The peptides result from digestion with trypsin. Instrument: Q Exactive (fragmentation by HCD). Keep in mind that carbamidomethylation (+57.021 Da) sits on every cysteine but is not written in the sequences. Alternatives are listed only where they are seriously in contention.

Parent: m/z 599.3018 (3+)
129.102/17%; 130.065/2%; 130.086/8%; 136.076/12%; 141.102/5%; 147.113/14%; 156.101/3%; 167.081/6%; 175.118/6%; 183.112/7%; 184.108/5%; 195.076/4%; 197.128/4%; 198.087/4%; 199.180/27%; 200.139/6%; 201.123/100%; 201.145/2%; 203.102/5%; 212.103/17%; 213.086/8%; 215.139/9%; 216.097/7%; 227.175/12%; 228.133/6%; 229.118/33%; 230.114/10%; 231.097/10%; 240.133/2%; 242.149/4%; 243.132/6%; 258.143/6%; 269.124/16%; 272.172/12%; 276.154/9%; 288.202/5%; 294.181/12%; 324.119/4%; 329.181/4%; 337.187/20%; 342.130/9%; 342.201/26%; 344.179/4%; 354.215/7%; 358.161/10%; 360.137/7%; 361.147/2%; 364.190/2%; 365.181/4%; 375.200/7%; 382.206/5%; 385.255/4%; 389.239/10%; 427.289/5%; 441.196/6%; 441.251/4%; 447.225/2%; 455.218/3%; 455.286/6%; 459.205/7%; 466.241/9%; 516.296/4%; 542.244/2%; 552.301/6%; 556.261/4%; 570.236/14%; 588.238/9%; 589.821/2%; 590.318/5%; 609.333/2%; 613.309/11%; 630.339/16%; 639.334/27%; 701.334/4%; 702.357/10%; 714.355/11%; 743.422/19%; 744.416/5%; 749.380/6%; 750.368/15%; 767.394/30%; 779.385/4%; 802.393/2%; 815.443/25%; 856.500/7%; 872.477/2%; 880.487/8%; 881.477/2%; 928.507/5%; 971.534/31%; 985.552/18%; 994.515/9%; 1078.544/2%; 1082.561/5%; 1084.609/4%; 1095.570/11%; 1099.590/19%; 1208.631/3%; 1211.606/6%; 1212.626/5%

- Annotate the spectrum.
  147.11: y1
276.15: y2
389.24: y3
552.30: y4
639.33: y5
767.39: y6
880.49: y7
994.52: y8
1095.57: y9
229.12: b2
358.16: b3
459.21: b4
701.33: b6
802.39: b7
129.10: y1-H2O
130.09: y1-NH3
258.14: y2-H2O
749.38: y6-H2O
750.37: y6-NH3
375.20: y6-H2O++
1078.54: y9-NH3
441.20: b4-H2O
570.24: b5-H2O
201.12: a2
329.18: int. ITN
342.13: int. ETE-H2O
344.18: int. IET
360.14: int. ETE
136.08: imm Y

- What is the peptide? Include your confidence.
  DIETEITNIQSYLEK (99%)